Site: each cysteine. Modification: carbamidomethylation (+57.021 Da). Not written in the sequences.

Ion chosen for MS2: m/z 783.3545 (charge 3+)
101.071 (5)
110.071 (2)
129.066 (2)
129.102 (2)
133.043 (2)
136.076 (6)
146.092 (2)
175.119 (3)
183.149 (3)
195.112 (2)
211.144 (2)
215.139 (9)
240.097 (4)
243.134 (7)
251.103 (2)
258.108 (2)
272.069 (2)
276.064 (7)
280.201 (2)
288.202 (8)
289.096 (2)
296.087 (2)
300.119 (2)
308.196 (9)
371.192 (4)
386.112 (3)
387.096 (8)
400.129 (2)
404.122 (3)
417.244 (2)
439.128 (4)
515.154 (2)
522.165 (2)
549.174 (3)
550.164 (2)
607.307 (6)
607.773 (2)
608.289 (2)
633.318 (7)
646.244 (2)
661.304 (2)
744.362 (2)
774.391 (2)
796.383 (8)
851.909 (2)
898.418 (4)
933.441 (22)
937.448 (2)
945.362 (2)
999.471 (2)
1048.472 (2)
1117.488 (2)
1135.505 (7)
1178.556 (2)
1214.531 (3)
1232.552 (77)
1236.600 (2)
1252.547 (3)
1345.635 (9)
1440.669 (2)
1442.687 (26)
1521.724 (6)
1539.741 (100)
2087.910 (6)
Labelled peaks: 175.119 is y1 +R, 288.202 is y2 +L, 417.244 is y3 +E, 633.318 is y5 +SE, 796.383 is y6 +Y, 933.441 is y7 +H, 1048.472 is y8 +D, 1135.505 is y9 +S, 1232.552 is y10 +P, 1345.635 is y11 +L, 1442.687 is y12 +P, 1539.741 is y13 +P, 851.909 is y14 2+ +Y, 243.134 is b2 +IE, 371.192 is b3 +Q, 646.244 is b5 +CD, 1117.488 is y9-H2O, 1214.531 is y10-H2O, 607.773 is y10-H2O 2+, 1521.724 is y13-H2O, 2087.910 is y17-H2O, 215.139 is a2, 183.149 is internal PL-CO, 195.112 is internal PP, 211.144 is internal PL, 240.097 is internal EQ-H2O, 251.103 is internal YS, 258.108 is internal EQ, 276.064 is internal CD, 289.096 is internal QC, 300.119 is internal PSD, 308.196 is internal PPL, 404.122 is internal QCD, 439.128 is internal CDY, 607.307 is internal PPLPSD, 101.071 is immonium Q, 110.071 is immonium H, 133.043 is immonium C(cam), 136.076 is immonium Y
Possible sequences:
* IEQCDYPPLPSDHYSEELR	0.99
Modified residues: only the fixed ones
Elemental formula: C102H150N26O36S
Calculated monoisotopic mass: 2347.0427 Da
Bond coverage: 15 of 18
Neutral mass: 2347.042 Da
Order not fixed by the main ion series: I1-E2, C4-D5, S15-E16

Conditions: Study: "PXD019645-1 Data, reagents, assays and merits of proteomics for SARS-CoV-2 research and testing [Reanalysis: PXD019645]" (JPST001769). Proteins were cut into peptides with trypsin. Instrument for these spectra: Orbitrap Fusion Lumos.